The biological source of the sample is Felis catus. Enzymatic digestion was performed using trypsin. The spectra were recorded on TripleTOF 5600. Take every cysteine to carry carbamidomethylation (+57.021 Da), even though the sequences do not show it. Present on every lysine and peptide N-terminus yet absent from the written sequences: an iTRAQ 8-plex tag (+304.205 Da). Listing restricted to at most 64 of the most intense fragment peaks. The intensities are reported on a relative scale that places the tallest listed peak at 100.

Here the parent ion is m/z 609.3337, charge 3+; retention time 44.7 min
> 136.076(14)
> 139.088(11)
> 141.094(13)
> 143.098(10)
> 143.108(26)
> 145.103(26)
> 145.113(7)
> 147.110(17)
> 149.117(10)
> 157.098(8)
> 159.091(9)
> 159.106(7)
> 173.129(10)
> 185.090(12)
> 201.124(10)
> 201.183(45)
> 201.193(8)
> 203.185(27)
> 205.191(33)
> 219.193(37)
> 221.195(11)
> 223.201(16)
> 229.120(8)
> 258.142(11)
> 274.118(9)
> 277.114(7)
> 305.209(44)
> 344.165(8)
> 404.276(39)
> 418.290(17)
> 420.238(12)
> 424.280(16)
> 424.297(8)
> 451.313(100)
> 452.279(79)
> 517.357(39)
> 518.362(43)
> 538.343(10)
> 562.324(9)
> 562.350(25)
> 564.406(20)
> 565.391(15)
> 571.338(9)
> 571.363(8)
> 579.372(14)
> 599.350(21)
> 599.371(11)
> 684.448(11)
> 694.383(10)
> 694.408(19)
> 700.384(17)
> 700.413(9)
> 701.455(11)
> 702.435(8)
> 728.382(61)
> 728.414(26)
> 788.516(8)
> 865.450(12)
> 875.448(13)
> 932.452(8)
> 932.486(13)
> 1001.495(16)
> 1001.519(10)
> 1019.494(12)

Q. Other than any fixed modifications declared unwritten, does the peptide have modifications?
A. The answer is no.

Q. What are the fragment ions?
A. 258.142 [int. GSL] | 305.209 [tag ion] | 424.280 [a1] | 451.313 [y1] | 452.279 [b1] | 562.350 [y2-NH3] | 571.363 [a2] | 579.372 [y2] | 599.350 [b2] | 694.408 [y3] | 700.384 [a3] | 728.382 [b3] | 875.448 [b4] | 932.486 [b5] | 1001.495 [b6-H2O] | 1019.494 [b6]

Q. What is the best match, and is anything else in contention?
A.
1. FFEFGSLDQK, very high

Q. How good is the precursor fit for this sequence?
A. With a calculated m/z of 609.3363, the error comes to -4.3 ppm.

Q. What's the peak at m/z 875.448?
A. The signal at m/z 875.448 corresponds to b4, namely the first 4 residues (FFEF), charge 1+.